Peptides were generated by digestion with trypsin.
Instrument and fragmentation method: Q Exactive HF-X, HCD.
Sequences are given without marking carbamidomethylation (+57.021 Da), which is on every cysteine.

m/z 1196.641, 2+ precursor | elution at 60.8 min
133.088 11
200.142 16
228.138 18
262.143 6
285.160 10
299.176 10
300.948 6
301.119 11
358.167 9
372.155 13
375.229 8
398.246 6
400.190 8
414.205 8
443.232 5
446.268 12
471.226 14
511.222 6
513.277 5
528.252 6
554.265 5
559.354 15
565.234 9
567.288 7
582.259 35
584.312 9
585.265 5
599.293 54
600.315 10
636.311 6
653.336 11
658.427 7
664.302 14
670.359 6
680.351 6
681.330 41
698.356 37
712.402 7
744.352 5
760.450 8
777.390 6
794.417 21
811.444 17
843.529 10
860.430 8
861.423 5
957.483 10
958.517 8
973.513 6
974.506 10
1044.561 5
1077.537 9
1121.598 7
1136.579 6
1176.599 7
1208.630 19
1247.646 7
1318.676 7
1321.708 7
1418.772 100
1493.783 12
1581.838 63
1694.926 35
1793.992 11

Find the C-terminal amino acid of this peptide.
It is lysine (K).

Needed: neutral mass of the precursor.
First m/z − 1.00728, then × 2: 2391.267 Da.

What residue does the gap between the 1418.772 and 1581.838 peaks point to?
The two peaks differ by 163.066; this matches tyrosine (Y), residue mass 163.063.

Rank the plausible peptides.
1) NIADNAVIYPISYDNAVLALDK, probability 0.99

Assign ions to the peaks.
200.142  a2
228.138  b2
262.143  y2
285.160  NAV internal
299.176  b3
301.119  ADN internal
372.155  ADNA internal
375.229  y3
398.246  NAVI internal
400.190  DNAV internal
414.205  b4
446.268  y4
511.222  b5-17
528.252  b5
559.354  y5
582.259  b6-17
599.293  b6
658.427  y6
670.359  a7
680.351  b7-18
681.330  b7-17
698.356  b7
794.417  b8-17
811.444  b8
957.483  b9-17
974.506  b9
1121.598  y10
1208.630  y11
1321.708  y12
1418.772  y13
1581.838  y14
1694.926  y15
1793.992  y16